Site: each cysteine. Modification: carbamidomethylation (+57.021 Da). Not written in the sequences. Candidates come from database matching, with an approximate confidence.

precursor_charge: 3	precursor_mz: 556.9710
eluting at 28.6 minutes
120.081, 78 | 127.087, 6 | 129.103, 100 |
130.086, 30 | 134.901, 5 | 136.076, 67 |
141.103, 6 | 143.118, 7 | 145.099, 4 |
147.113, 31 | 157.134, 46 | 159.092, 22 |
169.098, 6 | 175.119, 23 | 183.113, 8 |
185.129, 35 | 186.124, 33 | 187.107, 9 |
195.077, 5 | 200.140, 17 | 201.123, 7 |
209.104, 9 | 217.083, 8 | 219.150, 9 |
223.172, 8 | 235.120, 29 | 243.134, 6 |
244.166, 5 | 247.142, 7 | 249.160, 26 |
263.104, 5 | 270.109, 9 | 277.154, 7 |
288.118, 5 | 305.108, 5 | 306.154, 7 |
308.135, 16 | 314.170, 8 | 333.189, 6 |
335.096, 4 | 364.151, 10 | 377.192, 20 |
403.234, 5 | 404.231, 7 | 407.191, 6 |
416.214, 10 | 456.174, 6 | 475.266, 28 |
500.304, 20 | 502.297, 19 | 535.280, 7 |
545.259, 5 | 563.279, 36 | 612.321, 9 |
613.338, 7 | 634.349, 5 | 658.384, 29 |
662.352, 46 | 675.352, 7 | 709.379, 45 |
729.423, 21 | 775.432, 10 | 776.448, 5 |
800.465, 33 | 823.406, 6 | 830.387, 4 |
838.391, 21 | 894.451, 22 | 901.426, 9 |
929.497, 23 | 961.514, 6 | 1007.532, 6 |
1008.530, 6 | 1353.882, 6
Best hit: KATDFVLANPHAAWK
Assignment confidence: 0.99
Theoretical neutral mass: 1667.8784 Da | Precursor mass error: +7.7 ppm | Intensity explained: 47% | Neutral mass: 1667.891 Da
Marked peaks:
mz,ion
147.113,y1
333.189,y2
404.231,y3
475.266,y4
612.321,y5
709.379,y6
823.406,y7
894.451,y8
1007.532,y9
200.140,b2
416.214,b4
563.279,b5
662.352,b6
775.432,b7
129.103,y1-H2O
130.086,y1-NH3
183.113,b2-NH3
270.109,int ATD-H2O
288.118,int ATD
306.154,int PHA
364.151,int TDF
377.192,int PHAA
120.081,immonium F
159.092,immonium W
1008.530,y9 isotope

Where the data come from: Derived from Sordaria macrospora. The sample: genotype: wild type; medium: SWG medium. Proteins were cut into peptides with trypsin. MS/MS on Q Exactive HF, fragmentation by HCD.